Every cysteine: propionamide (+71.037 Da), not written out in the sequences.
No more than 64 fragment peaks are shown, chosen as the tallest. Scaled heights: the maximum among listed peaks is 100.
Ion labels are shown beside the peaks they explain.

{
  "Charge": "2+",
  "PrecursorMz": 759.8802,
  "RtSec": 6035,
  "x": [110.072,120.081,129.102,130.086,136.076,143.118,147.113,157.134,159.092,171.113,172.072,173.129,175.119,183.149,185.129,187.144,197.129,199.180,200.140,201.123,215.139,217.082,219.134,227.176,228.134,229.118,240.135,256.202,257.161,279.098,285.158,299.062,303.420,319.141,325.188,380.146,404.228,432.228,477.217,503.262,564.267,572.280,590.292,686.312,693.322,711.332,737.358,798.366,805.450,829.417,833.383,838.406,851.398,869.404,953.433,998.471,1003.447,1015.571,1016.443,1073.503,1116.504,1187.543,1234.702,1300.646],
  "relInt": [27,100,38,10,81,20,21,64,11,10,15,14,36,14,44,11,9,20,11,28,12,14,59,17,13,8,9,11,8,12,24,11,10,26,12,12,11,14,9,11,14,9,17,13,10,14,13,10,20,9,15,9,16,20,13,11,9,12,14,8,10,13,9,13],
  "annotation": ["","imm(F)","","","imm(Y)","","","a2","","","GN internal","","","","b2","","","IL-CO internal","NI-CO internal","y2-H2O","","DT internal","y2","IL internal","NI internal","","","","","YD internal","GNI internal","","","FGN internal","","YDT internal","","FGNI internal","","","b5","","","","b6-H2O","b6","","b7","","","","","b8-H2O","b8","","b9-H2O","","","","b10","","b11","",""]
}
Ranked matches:
1. ALYDTFSAFGNILS, 99%
Precursor error: +3.7 ppm; Share of listed intensity explained: 57%; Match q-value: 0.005; Measured neutral mass: 1517.746 Da; Peptide ends: one end was not made by the enzyme

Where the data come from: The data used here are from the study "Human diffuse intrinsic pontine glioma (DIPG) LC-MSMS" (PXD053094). The material is from Homo sapiens. Recorded for this sample: material: anti-Flag immunoprecipitate from whole-cell lysate; extract: Flag affinity pull-down, SDS-PAGE gel bands. Digestion enzyme: trypsin. Fragmentation by HCD; spectra measured on Q Exactive HF.